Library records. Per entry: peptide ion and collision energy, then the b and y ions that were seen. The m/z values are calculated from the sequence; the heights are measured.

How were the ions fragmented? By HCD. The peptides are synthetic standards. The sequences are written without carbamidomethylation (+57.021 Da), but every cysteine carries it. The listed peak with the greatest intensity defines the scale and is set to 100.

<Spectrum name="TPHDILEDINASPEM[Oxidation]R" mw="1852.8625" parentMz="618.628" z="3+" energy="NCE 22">
<msms>
  <p productMz="175.119" height="1" ion="y1"/>
  <p productMz="199.108" height="1" ion="b2"/>
  <p productMz="274.628" height="25" ion="y4++"/>
  <p productMz="318.145" height="15" ion="y5++"/>
  <p productMz="322.154" height="3" ion="y2"/>
  <p productMz="353.663" height="6" ion="y6++"/>
  <p productMz="403.706" height="2" ion="b7++"/>
  <p productMz="410.685" height="16" ion="y7++"/>
  <p productMz="451.194" height="3" ion="b4"/>
  <p productMz="461.219" height="28" ion="b8++"/>
  <p productMz="467.227" height="5" ion="y8++"/>
  <p productMz="517.761" height="19" ion="b9++"/>
  <p productMz="524.740" height="2" ion="y9++"/>
  <p productMz="548.250" height="100" ion="y4"/>
  <p productMz="564.278" height="4" ion="b5"/>
  <p productMz="574.783" height="41" ion="b10++"/>
  <p productMz="589.261" height="1" ion="y10++"/>
  <p productMz="610.301" height="47" ion="b11++"/>
  <p productMz="635.282" height="76" ion="y5"/>
  <p productMz="645.803" height="6" ion="y11++"/>
  <p productMz="653.817" height="14" ion="b12++"/>
  <p productMz="677.362" height="7" ion="b6"/>
  <p productMz="706.319" height="38" ion="y6"/>
  <p productMz="806.404" height="9" ion="b7"/>
  <p productMz="820.362" height="45" ion="y7"/>
  <p productMz="921.431" height="44" ion="b8"/>
  <p productMz="933.446" height="1" ion="y8"/>
  <p productMz="1034.515" height="19" ion="b9"/>
  <p productMz="1148.558" height="4" ion="b10"/>
  <p productMz="1219.595" height="3" ion="b11"/>
  <p productMz="1306.627" height="2" ion="b12"/>
</msms>
</Spectrum>

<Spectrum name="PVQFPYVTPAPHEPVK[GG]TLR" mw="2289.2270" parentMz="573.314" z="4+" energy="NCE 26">
<msms>
  <p productMz="197.128" height="3" ion="b2"/>
  <p productMz="325.187" height="6" ion="b3"/>
  <p productMz="389.251" height="1" ion="y3"/>
  <p productMz="414.259" height="3" ion="y6++"/>
  <p productMz="453.589" height="17" ion="y11+++"/>
  <p productMz="472.255" height="18" ion="b4"/>
  <p productMz="487.272" height="10" ion="y12+++"/>
  <p productMz="547.309" height="3" ion="y8++"/>
  <p productMz="569.308" height="21" ion="b5"/>
  <p productMz="595.836" height="41" ion="y9++"/>
  <p productMz="631.354" height="7" ion="y10++"/>
  <p productMz="679.881" height="100" ion="y11++"/>
  <p productMz="730.404" height="45" ion="y12++"/>
  <p productMz="732.372" height="35" ion="b6"/>
  <p productMz="779.939" height="12" ion="y13++"/>
  <p productMz="827.510" height="10" ion="y6"/>
  <p productMz="831.440" height="17" ion="b7"/>
  <p productMz="861.470" height="3" ion="y14++"/>
  <p productMz="932.488" height="2" ion="b8"/>
  <p productMz="956.552" height="4" ion="y7"/>
  <p productMz="1190.664" height="2" ion="y9"/>
</msms>
</Spectrum>

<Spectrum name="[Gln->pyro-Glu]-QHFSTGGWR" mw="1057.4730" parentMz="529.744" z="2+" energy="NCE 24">
<msms>
  <p productMz="175.119" height="7" ion="y1"/>
  <p productMz="249.098" height="100" ion="b2"/>
  <p productMz="361.198" height="2" ion="y2"/>
  <p productMz="396.167" height="53" ion="b3"/>
  <p productMz="405.698" height="1" ion="y7++"/>
  <p productMz="418.220" height="7" ion="y3"/>
  <p productMz="474.228" height="2" ion="y8++"/>
  <p productMz="475.241" height="39" ion="y4"/>
  <p productMz="483.199" height="24" ion="b4"/>
  <p productMz="576.289" height="35" ion="y5"/>
  <p productMz="584.246" height="7" ion="b5"/>
  <p productMz="641.268" height="2" ion="b6"/>
  <p productMz="663.321" height="77" ion="y6"/>
  <p productMz="698.289" height="3" ion="b7"/>
  <p productMz="810.389" height="65" ion="y7"/>
  <p productMz="884.369" height="3" ion="b8"/>
</msms>
</Spectrum>

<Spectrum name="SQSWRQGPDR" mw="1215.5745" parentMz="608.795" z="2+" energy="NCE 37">
<msms>
  <p productMz="175.119" height="100" ion="y1"/>
  <p productMz="216.098" height="49" ion="b2"/>
  <p productMz="303.130" height="12" ion="b3"/>
  <p productMz="387.199" height="7" ion="y3"/>
  <p productMz="444.220" height="27" ion="y4"/>
  <p productMz="457.733" height="5" ion="y7++"/>
  <p productMz="501.249" height="5" ion="y8++"/>
  <p productMz="565.279" height="2" ion="y9++"/>
  <p productMz="572.279" height="24" ion="y5"/>
  <p productMz="645.310" height="15" ion="b5"/>
  <p productMz="773.369" height="5" ion="b6"/>
  <p productMz="830.390" height="7" ion="b7"/>
  <p productMz="1042.470" height="46" ion="b9"/>
</msms>
</Spectrum>

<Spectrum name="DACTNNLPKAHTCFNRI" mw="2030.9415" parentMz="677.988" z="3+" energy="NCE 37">
<msms>
  <p productMz="132.102" height="6" ion="y1"/>
  <p productMz="187.071" height="34" ion="b2"/>
  <p productMz="347.102" height="18" ion="b3"/>
  <p productMz="402.246" height="9" ion="y3"/>
  <p productMz="474.229" height="9" ion="y7++"/>
  <p productMz="509.748" height="13" ion="y8++"/>
  <p productMz="549.314" height="11" ion="y4"/>
  <p productMz="573.795" height="11" ion="y9++"/>
  <p productMz="622.322" height="100" ion="y10++"/>
  <p productMz="678.864" height="15" ion="y11++"/>
  <p productMz="709.345" height="22" ion="y5"/>
  <p productMz="735.885" height="8" ion="y12++"/>
  <p productMz="792.907" height="18" ion="y13++"/>
  <p productMz="810.393" height="49" ion="y6"/>
  <p productMz="843.431" height="17" ion="y14++"/>
  <p productMz="947.452" height="43" ion="y7"/>
  <p productMz="1018.489" height="53" ion="y8"/>
  <p productMz="1146.584" height="7" ion="y9"/>
  <p productMz="1243.636" height="62" ion="y10"/>
</msms>
</Spectrum>

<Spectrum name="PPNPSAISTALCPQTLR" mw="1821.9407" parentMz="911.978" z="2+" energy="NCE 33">
<msms>
  <p productMz="175.119" height="16" ion="y1"/>
  <p productMz="195.113" height="16" ion="b2"/>
  <p productMz="288.203" height="4" ion="y2"/>
  <p productMz="309.156" height="94" ion="b3"/>
  <p productMz="389.251" height="4" ion="y3"/>
  <p productMz="406.208" height="5" ion="b4"/>
  <p productMz="493.241" height="11" ion="b5"/>
  <p productMz="564.278" height="22" ion="b6"/>
  <p productMz="614.362" height="37" ion="y5"/>
  <p productMz="677.362" height="20" ion="b7"/>
  <p productMz="757.903" height="20" ion="y14++"/>
  <p productMz="764.394" height="5" ion="b8"/>
  <p productMz="774.393" height="36" ion="y6"/>
  <p productMz="863.451" height="18" ion="y16++"/>
  <p productMz="865.441" height="2" ion="b9"/>
  <p productMz="887.477" height="30" ion="y7"/>
  <p productMz="936.479" height="5" ion="b10"/>
  <p productMz="958.514" height="28" ion="y8"/>
  <p productMz="1049.563" height="6" ion="b11"/>
  <p productMz="1059.562" height="34" ion="y9"/>
  <p productMz="1146.594" height="100" ion="y10"/>
  <p productMz="1209.593" height="9" ion="b12"/>
  <p productMz="1259.678" height="42" ion="y11"/>
  <p productMz="1330.715" height="23" ion="y12"/>
  <p productMz="1417.747" height="14" ion="y13"/>
  <p productMz="1514.800" height="60" ion="y14"/>
  <p productMz="1628.842" height="13" ion="y15"/>
  <p productMz="1725.895" height="4" ion="y16"/>
</msms>
</Spectrum>

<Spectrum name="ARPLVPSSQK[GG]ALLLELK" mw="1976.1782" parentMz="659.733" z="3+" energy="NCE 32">
<msms>
  <p productMz="147.113" height="15" ion="y1"/>
  <p productMz="228.146" height="8" ion="b2"/>
  <p productMz="260.197" height="21" ion="y2"/>
  <p productMz="317.705" height="2" ion="b6++"/>
  <p productMz="389.239" height="10" ion="y3"/>
  <p productMz="438.282" height="16" ion="b4"/>
  <p productMz="502.324" height="17" ion="y4"/>
  <p productMz="521.337" height="5" ion="y8++"/>
  <p productMz="537.351" height="100" ion="b5"/>
  <p productMz="589.836" height="4" ion="b10++"/>
  <p productMz="615.408" height="18" ion="y5"/>
  <p productMz="628.882" height="3" ion="y10++"/>
  <p productMz="634.404" height="2" ion="b6"/>
  <p productMz="681.896" height="3" ion="b12++"/>
  <p productMz="720.925" height="18" ion="y12++"/>
  <p productMz="721.436" height="26" ion="b7"/>
  <p productMz="728.492" height="24" ion="y6"/>
  <p productMz="738.438" height="4" ion="b13++"/>
  <p productMz="794.980" height="2" ion="b14++"/>
  <p productMz="799.529" height="43" ion="y7"/>
  <p productMz="808.468" height="15" ion="b8"/>
  <p productMz="859.502" height="2" ion="b15++"/>
  <p productMz="875.527" height="1" ion="y15++"/>
  <p productMz="936.526" height="26" ion="b9"/>
  <p productMz="1041.667" height="17" ion="y8"/>
  <p productMz="1169.725" height="3" ion="y9"/>
  <p productMz="1256.757" height="3" ion="y10"/>
  <p productMz="1343.789" height="3" ion="y11"/>
  <p productMz="1440.842" height="2" ion="y12"/>
</msms>
</Spectrum>

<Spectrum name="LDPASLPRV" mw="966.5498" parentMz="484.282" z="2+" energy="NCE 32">
<msms>
  <p productMz="118.086" height="2" ion="y1"/>
  <p productMz="229.118" height="10" ion="b2"/>
  <p productMz="370.227" height="100" ion="y7++"/>
  <p productMz="371.240" height="20" ion="y3"/>
  <p productMz="484.240" height="1" ion="b5"/>
  <p productMz="484.324" height="12" ion="y4"/>
  <p productMz="571.356" height="84" ion="y5"/>
  <p productMz="642.393" height="65" ion="y6"/>
  <p productMz="739.446" height="51" ion="y7"/>
  <p productMz="854.473" height="4" ion="y8"/>
</msms>
</Spectrum>

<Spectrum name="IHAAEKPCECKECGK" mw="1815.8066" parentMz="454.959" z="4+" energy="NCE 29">
<msms>
  <p productMz="147.113" height="3" ion="y1"/>
  <p productMz="204.134" height="4" ion="y2"/>
  <p productMz="251.150" height="49" ion="b2"/>
  <p productMz="322.187" height="11" ion="b3"/>
  <p productMz="364.165" height="11" ion="y3"/>
  <p productMz="389.825" height="16" ion="y9+++"/>
  <p productMz="391.170" height="14" ion="y6++"/>
  <p productMz="393.224" height="4" ion="b4"/>
  <p productMz="432.523" height="3" ion="y10+++"/>
  <p productMz="454.226" height="1" ion="b8++"/>
  <p productMz="475.537" height="3" ion="y11+++"/>
  <p productMz="485.224" height="1" ion="b12+++"/>
  <p productMz="493.208" height="13" ion="y4"/>
  <p productMz="499.216" height="21" ion="y12+++"/>
  <p productMz="518.748" height="2" ion="b9++"/>
  <p productMz="522.267" height="7" ion="b5"/>
  <p productMz="522.895" height="100" ion="y13+++"/>
  <p productMz="535.707" height="8" ion="y8++"/>
  <p productMz="557.574" height="2" ion="b14+++"/>
  <p productMz="568.581" height="59" ion="y14+++"/>
  <p productMz="584.233" height="65" ion="y9++"/>
  <p productMz="598.763" height="2" ion="b10++"/>
  <p productMz="621.302" height="4" ion="y5"/>
  <p productMz="648.281" height="15" ion="y10++"/>
  <p productMz="712.802" height="19" ion="y11++"/>
  <p productMz="748.321" height="17" ion="y12++"/>
  <p productMz="781.333" height="3" ion="y6"/>
  <p productMz="783.839" height="6" ion="y13++"/>
  <p productMz="910.376" height="3" ion="y7"/>
  <p productMz="1070.406" height="3" ion="y8"/>
  <p productMz="1167.459" height="6" ion="y9"/>
</msms>
</Spectrum>

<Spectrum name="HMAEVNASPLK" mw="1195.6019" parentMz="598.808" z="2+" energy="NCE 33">
<msms>
  <p productMz="147.113" height="22" ion="y1"/>
  <p productMz="260.197" height="8" ion="y2"/>
  <p productMz="269.107" height="83" ion="b2"/>
  <p productMz="340.144" height="8" ion="b3"/>
  <p productMz="341.652" height="3" ion="b6++"/>
  <p productMz="357.250" height="64" ion="y3"/>
  <p productMz="377.171" height="7" ion="b7++"/>
  <p productMz="420.687" height="3" ion="b8++"/>
  <p productMz="444.282" height="18" ion="y4"/>
  <p productMz="469.186" height="14" ion="b4"/>
  <p productMz="515.319" height="6" ion="y5"/>
  <p productMz="568.255" height="10" ion="b5"/>
  <p productMz="629.362" height="12" ion="y6"/>
  <p productMz="682.298" height="11" ion="b6"/>
  <p productMz="728.430" height="13" ion="y7"/>
  <p productMz="753.335" height="12" ion="b7"/>
  <p productMz="840.367" height="24" ion="b8"/>
  <p productMz="857.473" height="14" ion="y8"/>
  <p productMz="928.510" height="100" ion="y9"/>
  <p productMz="1050.504" height="6" ion="b10"/>
  <p productMz="1059.550" height="55" ion="y10"/>
</msms>
</Spectrum>